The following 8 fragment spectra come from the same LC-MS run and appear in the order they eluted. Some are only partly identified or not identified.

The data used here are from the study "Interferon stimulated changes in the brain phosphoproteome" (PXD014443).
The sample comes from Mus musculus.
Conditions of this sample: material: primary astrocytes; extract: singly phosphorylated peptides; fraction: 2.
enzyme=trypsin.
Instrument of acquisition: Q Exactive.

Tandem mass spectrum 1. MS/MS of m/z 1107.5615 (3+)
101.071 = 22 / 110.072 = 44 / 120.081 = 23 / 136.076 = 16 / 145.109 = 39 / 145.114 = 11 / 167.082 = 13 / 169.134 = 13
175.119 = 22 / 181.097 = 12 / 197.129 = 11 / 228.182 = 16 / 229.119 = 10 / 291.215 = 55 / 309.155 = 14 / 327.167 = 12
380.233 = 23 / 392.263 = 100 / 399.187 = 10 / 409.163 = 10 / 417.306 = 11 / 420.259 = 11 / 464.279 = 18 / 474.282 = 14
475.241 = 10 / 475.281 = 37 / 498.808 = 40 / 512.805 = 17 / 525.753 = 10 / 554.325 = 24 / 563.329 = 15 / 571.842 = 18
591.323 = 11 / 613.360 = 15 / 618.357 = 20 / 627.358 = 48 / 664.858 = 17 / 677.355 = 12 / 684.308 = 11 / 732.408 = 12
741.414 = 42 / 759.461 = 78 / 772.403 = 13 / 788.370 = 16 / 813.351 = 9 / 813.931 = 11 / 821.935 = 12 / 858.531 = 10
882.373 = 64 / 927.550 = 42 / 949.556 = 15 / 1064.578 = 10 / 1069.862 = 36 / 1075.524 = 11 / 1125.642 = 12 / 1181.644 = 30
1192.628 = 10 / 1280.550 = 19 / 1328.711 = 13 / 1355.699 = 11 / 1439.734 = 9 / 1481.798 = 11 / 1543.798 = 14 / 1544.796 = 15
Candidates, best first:
1. (itraq4)-K(itraq4)LGGDVS(ph)PTQIDVSQFGS(ph)FK(itraq4)EDTK(itraq4) via the M+1 peak (prob. 95%)
What each peak is: 291.215 -> y1+, 392.263 -> y2+, 417.306 -> b1+, 759.461 -> b5+, 380.233 -> b5++, 858.531 -> b6+, 1181.644 -> y8-H3PO4+, 591.323 -> y8-H3PO4++, 1328.711 -> y9-H3PO4+, 664.858 -> y9-H3PO4++, 1543.798 -> y11-H3PO4+, 772.403 -> y11-H3PO4++, 821.935 -> y12-H3PO4++, 927.550 -> b7-H3PO4+, 464.279 -> b7-H3PO4++, 512.805 -> b8-H3PO4++, 1125.642 -> b9-H3PO4+, 563.329 -> b9-H3PO4++, 627.358 -> b10-H3PO4++, 741.414 -> b12-H3PO4++, 229.119 -> int. ID, 309.155 -> int. PTQ-H2O, 327.167 -> int. PTQ, 101.071 -> imm Q, 120.081 -> imm F, 145.109 -> tag ion, 1544.796 -> y11-H3PO4+ iso1

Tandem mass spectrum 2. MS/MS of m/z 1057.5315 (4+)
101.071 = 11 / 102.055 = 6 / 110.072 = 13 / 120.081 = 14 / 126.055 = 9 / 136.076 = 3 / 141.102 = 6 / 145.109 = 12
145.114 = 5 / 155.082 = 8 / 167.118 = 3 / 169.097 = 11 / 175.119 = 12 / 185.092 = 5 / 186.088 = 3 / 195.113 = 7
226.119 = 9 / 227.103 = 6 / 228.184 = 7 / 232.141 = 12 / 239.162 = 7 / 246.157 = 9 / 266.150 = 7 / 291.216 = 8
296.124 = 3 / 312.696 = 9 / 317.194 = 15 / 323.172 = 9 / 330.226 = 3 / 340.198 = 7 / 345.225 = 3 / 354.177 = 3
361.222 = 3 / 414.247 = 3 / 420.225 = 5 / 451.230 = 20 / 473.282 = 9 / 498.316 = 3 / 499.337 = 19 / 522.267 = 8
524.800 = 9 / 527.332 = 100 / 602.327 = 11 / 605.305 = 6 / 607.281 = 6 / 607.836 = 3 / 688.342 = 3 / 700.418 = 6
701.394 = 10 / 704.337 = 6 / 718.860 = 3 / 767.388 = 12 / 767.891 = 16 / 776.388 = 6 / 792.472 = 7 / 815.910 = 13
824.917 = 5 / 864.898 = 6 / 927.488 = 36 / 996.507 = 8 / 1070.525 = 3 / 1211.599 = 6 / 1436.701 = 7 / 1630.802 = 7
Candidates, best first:
1. (itraq4)-TAPLPPAGQATTFQM(ox)TLNGK(itraq4)PAPPPQSQS(ph)PEVEQLGR via the M+1 peak (prob. 85%)
What each peak is: 175.119 -> y1+, 232.141 -> y2+, 345.225 -> y3+, 473.282 -> y4+, 602.327 -> y5+, 701.394 -> y6+, 927.488 -> y8+, 864.898 -> y15++, 246.157 -> b1+, 317.194 -> b2+, 414.247 -> b3+, 527.332 -> b4+, 792.472 -> b7+, 996.507 -> y9-H3PO4+, 1211.599 -> y11-H3PO4+, 1436.701 -> y13-H3PO4+, 718.860 -> y13-H3PO4++, 767.388 -> y14-H3PO4++, 815.910 -> y15-H3PO4++, 499.337 -> a4+, 141.102 -> int. AP-CO, 167.118 -> int. PP-CO, 169.097 -> int. AP, 186.088 -> int. GQ, 195.113 -> int. PP, 226.119 -> int. PQ, 227.103 -> int. PE, 266.150 -> int. PPA, 323.172 -> int. PPQ, 330.226 -> int. GK(itraq4), 354.177 -> int. PAGQ, 420.225 -> int. PPPQ, 451.230 -> int. PPAGQ, 498.316 -> int. GK(itraq4)PA, 522.267 -> int. PPAGQA, 101.071 -> imm Q, 102.055 -> imm E, 120.081 -> imm F, 145.109 -> tag ion, 767.891 -> y14-H3PO4++ iso1

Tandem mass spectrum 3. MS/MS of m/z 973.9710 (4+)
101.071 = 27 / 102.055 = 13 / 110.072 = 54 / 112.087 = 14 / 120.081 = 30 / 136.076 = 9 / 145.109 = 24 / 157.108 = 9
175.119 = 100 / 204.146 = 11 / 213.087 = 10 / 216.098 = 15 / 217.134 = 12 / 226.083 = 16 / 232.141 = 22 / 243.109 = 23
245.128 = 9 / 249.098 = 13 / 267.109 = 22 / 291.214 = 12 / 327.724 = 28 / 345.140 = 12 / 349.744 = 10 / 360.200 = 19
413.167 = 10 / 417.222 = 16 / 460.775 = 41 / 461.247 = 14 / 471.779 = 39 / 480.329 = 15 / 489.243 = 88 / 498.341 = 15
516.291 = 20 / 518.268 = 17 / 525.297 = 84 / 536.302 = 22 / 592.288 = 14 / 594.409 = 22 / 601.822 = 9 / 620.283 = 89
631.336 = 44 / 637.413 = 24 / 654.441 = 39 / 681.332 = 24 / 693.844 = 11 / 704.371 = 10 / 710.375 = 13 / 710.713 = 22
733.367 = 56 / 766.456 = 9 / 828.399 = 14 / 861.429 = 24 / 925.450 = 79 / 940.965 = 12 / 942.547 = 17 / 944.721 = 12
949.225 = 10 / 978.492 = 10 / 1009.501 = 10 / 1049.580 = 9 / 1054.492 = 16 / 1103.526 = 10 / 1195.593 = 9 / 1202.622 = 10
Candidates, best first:
1. (itraq4)-SQEMLQNQFIGEDTRLNINSS(ph)PDEHEPLLRR via the M+2 peak (prob. 75%)
2. (itraq4)-SQEMLQNQFIGEDTRLNINS(ph)SPDEHEPLLRR via the M+2 peak (prob. 5%)
3. (itraq4)-SQEMLQNQFIGEDT(ph)RLNINSSPDEHEPLLRR via the M+2 peak (prob. 5%)
The fragments leave the site open.
What each peak is (best match): 175.119 -> y1+, 654.441 -> y5+, 327.724 -> y5++, 460.775 -> y7++, 1049.580 -> y8+, 525.297 -> y8++, 631.336 -> y10++, 232.141 -> b1+, 360.200 -> b2+, 489.243 -> b3+, 620.283 -> b4+, 733.367 -> b5+, 861.429 -> b6+, 1103.526 -> b8+, 157.108 -> y1-H2O+, 637.413 -> y5-NH3+, 766.456 -> y6-NH3+, 516.291 -> y8-H2O++, 1009.501 -> b16-NH3++, 204.146 -> a1+, 461.247 -> a3+, 592.288 -> a4+, 213.087 -> int. PD, 243.109 -> int. QN, 249.098 -> int. EH-H2O, 267.109 -> int. EH, 480.329 -> int. PLLR, 101.071 -> imm Q, 102.055 -> imm E, 110.072 -> imm H, 112.087 -> imm R-NH3, 120.081 -> imm F, 145.109 -> tag ion

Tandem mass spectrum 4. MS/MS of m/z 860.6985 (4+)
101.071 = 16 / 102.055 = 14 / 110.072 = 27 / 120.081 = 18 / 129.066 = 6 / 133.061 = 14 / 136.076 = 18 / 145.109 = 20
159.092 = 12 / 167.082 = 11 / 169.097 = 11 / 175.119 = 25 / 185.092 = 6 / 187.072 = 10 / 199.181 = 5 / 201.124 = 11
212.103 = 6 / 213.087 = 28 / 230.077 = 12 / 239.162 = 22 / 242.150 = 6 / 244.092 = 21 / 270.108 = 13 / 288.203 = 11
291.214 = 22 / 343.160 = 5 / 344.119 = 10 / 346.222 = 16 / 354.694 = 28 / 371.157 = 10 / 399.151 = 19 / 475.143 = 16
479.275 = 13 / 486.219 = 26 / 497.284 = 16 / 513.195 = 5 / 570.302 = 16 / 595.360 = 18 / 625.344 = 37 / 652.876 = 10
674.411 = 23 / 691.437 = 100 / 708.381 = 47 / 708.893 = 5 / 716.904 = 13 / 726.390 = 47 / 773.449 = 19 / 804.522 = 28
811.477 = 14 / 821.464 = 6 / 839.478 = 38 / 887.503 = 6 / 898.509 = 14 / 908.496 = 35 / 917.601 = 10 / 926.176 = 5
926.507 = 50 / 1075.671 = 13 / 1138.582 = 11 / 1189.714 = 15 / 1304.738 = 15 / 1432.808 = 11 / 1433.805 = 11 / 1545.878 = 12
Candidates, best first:
1. (itraq4)-PGPTQTLSPN(deam)GENNNDIIQDNGTIIPFRK(itraq4) (prob. 80%)
What each peak is: 291.214 -> y1+, 691.437 -> y4+, 346.222 -> y4++, 804.522 -> y5+, 917.601 -> y6+, 1075.671 -> y8+, 1189.714 -> y9+, 595.360 -> y9++, 1304.738 -> y10+, 652.876 -> y10++, 1432.808 -> y11+, 716.904 -> y11++, 1545.878 -> y12+, 773.449 -> y12++, 887.503 -> y14++, 497.284 -> b4+, 625.344 -> b5+, 726.390 -> b6+, 839.478 -> b7+, 926.507 -> b8+, 1138.582 -> b10+, 674.411 -> y4-NH3+, 479.275 -> b4-H2O+, 708.381 -> b6-H2O+, 821.464 -> b7-H2O+, 908.496 -> b8-H2O+, 811.477 -> a7+, 898.509 -> a8+, 167.082 -> int. SP-H2O, 185.092 -> int. SP, 187.072 -> int. GE, 201.124 -> int. LS, 213.087 -> int. PN(deam), 230.077 -> int. ND, 242.150 -> int. IQ, 244.092 -> int. EN, 270.108 -> int. PN(deam)G, 343.160 -> int. NDI, 344.119 -> int. NND, 399.151 -> int. PN(deam)GE, 513.195 -> int. PN(deam)GEN, 101.071 -> imm Q, 102.055 -> imm E, 120.081 -> imm F, 145.109 -> tag ion, 1433.805 -> y11+ iso1

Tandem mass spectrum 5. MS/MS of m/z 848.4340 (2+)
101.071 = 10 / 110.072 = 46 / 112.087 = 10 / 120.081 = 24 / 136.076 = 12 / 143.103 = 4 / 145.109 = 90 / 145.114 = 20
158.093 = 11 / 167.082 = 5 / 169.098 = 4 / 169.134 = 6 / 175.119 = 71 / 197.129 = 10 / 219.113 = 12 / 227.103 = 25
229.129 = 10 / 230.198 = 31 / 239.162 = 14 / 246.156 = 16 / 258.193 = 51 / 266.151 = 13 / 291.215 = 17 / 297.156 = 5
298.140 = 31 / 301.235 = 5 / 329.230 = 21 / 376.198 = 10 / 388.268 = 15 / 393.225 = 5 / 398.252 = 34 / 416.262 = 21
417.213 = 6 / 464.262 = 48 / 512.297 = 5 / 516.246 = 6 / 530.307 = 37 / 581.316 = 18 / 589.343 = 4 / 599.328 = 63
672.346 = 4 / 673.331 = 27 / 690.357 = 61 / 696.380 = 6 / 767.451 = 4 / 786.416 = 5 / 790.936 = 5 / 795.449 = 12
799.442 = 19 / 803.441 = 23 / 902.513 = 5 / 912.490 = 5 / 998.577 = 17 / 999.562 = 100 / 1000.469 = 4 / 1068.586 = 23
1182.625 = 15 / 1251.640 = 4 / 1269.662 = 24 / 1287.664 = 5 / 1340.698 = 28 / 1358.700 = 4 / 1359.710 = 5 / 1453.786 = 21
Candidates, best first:
1. (itraq4)-LASNS(ph)PVLPQ(deam)AFAR (prob. 90%)
What each peak is: 175.119 -> y1+, 246.156 -> y2+, 393.225 -> y3+, 464.262 -> y4+, 690.357 -> y6+, 803.441 -> y7+, 902.513 -> y8+, 999.562 -> y9+, 258.193 -> b1+, 329.230 -> b2+, 416.262 -> b3+, 530.307 -> b4+, 158.093 -> y1-NH3+, 229.129 -> y2-NH3+, 376.198 -> y3-NH3+, 673.331 -> y6-NH3+, 786.416 -> y7-NH3+, 1068.586 -> y10-H3PO4+, 1182.625 -> y11-H3PO4+, 1269.662 -> y12-H3PO4+, 1340.698 -> y13-H3PO4+, 398.252 -> b3-H2O+, 512.297 -> b4-H2O+, 599.328 -> b5-H3PO4+, 696.380 -> b6-H3PO4+, 795.449 -> b7-H3PO4+, 230.198 -> a1+, 301.235 -> a2+, 388.268 -> a3+, 799.442 -> precursor-H3PO4++, 169.134 -> int. PV-CO, 197.129 -> int. PV, 219.113 -> int. AF, 227.103 -> int. PQ(deam), 298.140 -> int. PQ(deam)A, 516.246 -> int. PQ(deam)AFA, 112.087 -> imm R-NH3, 120.081 -> imm F, 145.109 -> tag ion

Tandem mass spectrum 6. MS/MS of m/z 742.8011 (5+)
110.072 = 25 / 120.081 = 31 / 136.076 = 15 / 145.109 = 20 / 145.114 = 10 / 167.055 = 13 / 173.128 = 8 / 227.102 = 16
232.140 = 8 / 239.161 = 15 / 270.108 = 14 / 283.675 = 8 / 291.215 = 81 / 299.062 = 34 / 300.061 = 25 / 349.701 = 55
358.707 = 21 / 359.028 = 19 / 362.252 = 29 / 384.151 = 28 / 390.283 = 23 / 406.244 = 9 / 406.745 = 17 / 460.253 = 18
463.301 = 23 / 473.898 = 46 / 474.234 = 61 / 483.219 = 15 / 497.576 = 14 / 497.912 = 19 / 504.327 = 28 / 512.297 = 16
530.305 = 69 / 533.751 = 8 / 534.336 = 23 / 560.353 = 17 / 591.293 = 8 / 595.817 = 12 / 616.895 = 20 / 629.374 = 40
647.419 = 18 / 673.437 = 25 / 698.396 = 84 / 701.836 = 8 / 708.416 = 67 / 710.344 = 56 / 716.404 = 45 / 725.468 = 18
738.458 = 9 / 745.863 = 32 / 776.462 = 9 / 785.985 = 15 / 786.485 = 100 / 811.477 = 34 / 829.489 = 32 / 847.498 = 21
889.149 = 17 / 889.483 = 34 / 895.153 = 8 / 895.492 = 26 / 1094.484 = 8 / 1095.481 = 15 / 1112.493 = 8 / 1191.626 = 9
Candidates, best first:
1. (itraq4)-LGSQVSLVS(ph)GSSSSSK(itraq4)YDPEILK(itraq4)AEIATAK(itraq4) via the M+1 peak (prob. 35%)
2. (itraq4)-LGSQVSLVSGS(ph)SSSSK(itraq4)YDPEILK(itraq4)AEIATAK(itraq4) via the M+1 peak (prob. 15%)
3. (itraq4)-LGSQVSLVSGSS(ph)SSSK(itraq4)YDPEILK(itraq4)AEIATAK(itraq4) via the M+1 peak (prob. 10%)
4. (itraq4)-LGSQVSLVSGSSS(ph)SSK(itraq4)YDPEILK(itraq4)AEIATAK(itraq4) via the M+1 peak (prob. 10%)
The fragments leave the site open.
What each peak is (best match): 291.215 -> y1+, 362.252 -> y2+, 463.301 -> y3+, 534.336 -> y4+, 647.419 -> y5+, 776.462 -> y6+, 847.498 -> y7+, 560.353 -> y8++, 616.895 -> y9++, 673.437 -> y10++, 786.485 -> y12++, 530.305 -> b4+, 629.374 -> b5+, 716.404 -> b6+, 829.489 -> b7+, 512.297 -> b4-H2O+, 698.396 -> b6-H2O+, 811.477 -> b7-H2O+, 227.102 -> int. PE, 725.468 -> int. PEILK(itraq4), 136.076 -> imm Y, 145.109 -> tag ion

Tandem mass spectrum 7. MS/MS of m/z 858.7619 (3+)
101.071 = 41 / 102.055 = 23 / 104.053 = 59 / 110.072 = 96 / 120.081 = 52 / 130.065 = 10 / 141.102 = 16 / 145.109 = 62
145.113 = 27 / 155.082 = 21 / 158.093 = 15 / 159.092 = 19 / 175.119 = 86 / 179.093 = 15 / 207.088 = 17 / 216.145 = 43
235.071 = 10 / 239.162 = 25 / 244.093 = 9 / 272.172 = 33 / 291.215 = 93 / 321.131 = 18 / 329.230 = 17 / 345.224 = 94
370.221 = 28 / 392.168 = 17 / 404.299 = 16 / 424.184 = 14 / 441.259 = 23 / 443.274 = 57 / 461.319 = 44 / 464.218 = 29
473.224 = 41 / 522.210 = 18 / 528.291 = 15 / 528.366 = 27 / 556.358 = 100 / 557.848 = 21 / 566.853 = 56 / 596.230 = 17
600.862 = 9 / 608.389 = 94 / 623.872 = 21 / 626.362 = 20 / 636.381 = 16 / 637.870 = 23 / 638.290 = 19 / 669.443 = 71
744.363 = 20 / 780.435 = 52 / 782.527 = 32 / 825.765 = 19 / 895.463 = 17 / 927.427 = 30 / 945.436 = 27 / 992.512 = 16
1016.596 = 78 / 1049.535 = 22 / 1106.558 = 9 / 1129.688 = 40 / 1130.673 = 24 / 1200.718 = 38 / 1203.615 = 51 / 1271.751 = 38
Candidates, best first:
1. (itraq4)-VGS(ph)ASSENSMQAALGNLK(itraq4)DAVR via the M+1 peak (prob. 85%)
2. (itraq4)-VGSAS(ph)SENSMQAALGNLK(itraq4)DAVR via the M+1 peak (prob. 10%)
The fragments leave the site open.
What each peak is (best match): 175.119 -> y1+, 345.224 -> y3+, 1016.596 -> y8+, 1129.688 -> y9+, 1200.718 -> y10+, 600.862 -> y10++, 1271.751 -> y11+, 636.381 -> y11++, 158.093 -> y1-NH3+, 370.221 -> b3-H3PO4+, 441.259 -> b4-H3PO4+, 528.291 -> b5-H3PO4+, 744.363 -> b7-H3PO4+, 945.436 -> b9-H3PO4+, 825.765 -> precursor-H3PO4+++, 101.071 -> imm Q, 102.055 -> imm E, 104.053 -> imm M, 145.109 -> tag ion

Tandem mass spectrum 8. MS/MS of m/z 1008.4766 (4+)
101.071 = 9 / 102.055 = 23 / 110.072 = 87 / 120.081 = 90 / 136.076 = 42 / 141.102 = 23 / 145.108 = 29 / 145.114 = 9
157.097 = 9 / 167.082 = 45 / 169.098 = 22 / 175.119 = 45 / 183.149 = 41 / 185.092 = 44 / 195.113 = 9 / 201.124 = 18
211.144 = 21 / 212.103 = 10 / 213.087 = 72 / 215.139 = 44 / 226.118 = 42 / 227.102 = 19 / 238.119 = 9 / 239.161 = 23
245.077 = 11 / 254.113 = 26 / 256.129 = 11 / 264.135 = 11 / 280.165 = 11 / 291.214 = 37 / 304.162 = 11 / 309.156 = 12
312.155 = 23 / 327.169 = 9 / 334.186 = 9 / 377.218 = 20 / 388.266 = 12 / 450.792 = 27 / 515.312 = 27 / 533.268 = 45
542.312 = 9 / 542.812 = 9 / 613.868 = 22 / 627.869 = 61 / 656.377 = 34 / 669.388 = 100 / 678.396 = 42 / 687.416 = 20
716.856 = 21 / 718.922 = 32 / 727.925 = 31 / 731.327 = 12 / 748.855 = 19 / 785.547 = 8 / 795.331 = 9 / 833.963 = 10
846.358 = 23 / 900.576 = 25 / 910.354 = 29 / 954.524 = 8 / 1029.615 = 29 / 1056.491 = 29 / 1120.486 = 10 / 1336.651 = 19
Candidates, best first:
1. (itraq4)-LAALK(itraq4)DEPQTVPDVPSFGDS(ph)PPLS(ph)PIDM(ox)DTQER via the M+1 peak (prob. 65%)
2. (itraq4)-LAALK(itraq4)DEPQTVPDVPS(ph)FGDSPPLS(ph)PIDM(ox)DTQER via the M+1 peak (prob. 15%)
The fragments leave the site open.
What each peak is (best match): 175.119 -> y1+, 304.162 -> y2+, 533.268 -> y4+, 795.331 -> y6+, 910.354 -> y7+, 1120.486 -> y9+, 785.547 -> b5+, 900.576 -> b6+, 450.792 -> b6++, 1029.615 -> b7+, 515.312 -> b7++, 627.869 -> b9++, 678.396 -> b10++, 727.925 -> b11++, 833.963 -> b13++, 731.327 -> y6-CH4SO+, 846.358 -> y7-CH4SO+, 1056.491 -> y9-CH4SO+, 748.855 -> y13-H3PO4++, 669.388 -> b10-H2O++, 718.922 -> b11-H2O++, 309.156 -> int. PQT-H2O, 312.155 -> int. VPD, 327.169 -> int. PQT, 101.071 -> imm Q, 102.055 -> imm E, 120.081 -> imm F, 145.108 -> tag ion